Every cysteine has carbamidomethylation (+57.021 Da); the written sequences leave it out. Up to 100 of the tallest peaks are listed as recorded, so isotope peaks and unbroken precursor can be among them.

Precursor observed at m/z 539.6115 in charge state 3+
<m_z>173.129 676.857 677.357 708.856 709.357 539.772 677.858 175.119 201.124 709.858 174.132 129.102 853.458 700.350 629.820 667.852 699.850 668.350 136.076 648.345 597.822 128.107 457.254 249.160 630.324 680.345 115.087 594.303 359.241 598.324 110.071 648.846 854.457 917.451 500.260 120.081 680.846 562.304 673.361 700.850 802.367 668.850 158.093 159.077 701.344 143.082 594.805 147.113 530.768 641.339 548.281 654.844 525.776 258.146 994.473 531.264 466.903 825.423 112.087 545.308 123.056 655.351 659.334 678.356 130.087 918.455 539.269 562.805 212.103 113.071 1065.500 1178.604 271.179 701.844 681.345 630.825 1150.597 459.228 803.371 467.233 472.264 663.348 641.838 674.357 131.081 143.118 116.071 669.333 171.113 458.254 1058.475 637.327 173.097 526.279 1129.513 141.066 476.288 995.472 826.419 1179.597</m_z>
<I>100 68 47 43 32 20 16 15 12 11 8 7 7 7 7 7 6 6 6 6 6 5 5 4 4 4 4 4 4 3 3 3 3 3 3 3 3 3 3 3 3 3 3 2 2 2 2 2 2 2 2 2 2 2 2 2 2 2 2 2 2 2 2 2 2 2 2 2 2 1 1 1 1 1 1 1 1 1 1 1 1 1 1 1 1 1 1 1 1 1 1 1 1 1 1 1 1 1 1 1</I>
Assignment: SIGTANRPM(ox)GAGEALR
Match confidence: 0.99
PTMs: oxidation on M9
Formula: C65H113N23O23S
Explained intensity: 77%
Cleavages seen: 9 of 15
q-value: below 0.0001
Source protein: Interleukin enhancer-binding factor 3 (ILF3, Q12906)
Residues: 258-273
Taxon: Homo sapiens
Ion assignments:
175.119	y1
359.241	y3
545.308	y5
673.361	y7
917.451	y9
459.228	y9 2+
594.303	y11 2+
629.820	y12 2+
680.345	y13 2+
708.856	y14 2+
201.124	b2
258.146	b3
158.093	y1-NH3
271.179	y2-NH3
853.458	y9-CH4SO
562.304	y11-CH4SO 2+
597.822	y12-CH4SO 2+
648.345	y13-CH4SO 2+
676.857	y14-CH4SO 2+
699.850	y14-H2O 2+
173.129	a2
131.081	int GT-CO
141.066	int GT-H2O
143.118	int IG-CO
159.077	int GT
171.113	int IG
112.087	immonium R-NH3
174.132	a2 M+1
562.805	y11-CH4SO 2+ M+1
594.805	y11 2+ M+1
598.324	y12-CH4SO 2+ M+1
630.324	y12 2+ M+1
630.825	y12 2+ M+2
648.846	y13-CH4SO 2+ M+1
677.357	y14-CH4SO 2+ M+1
677.858	y14-CH4SO 2+ M+2
678.356	y14-CH4SO 2+ M+3
680.846	y13 2+ M+1
681.345	y13 2+ M+2
700.350	y14-H2O 2+ M+1
700.850	y14-H2O 2+ M+2
709.357	y14 2+ M+1
709.858	y14 2+ M+2
854.457	y9-CH4SO M+1
918.455	y9 M+1

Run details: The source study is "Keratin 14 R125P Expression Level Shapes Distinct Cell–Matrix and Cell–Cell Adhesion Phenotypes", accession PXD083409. The material is from Homo sapiens. Recorded for this sample: material: integrin adhesion complexes from keratinocytes; time: 72 h culture; extract: DTBP-crosslinked integrin adhesion complex isolation, in-gel trypsin digestion. Enzyme: trypsin. Acquisition was done on Q Exactive HF.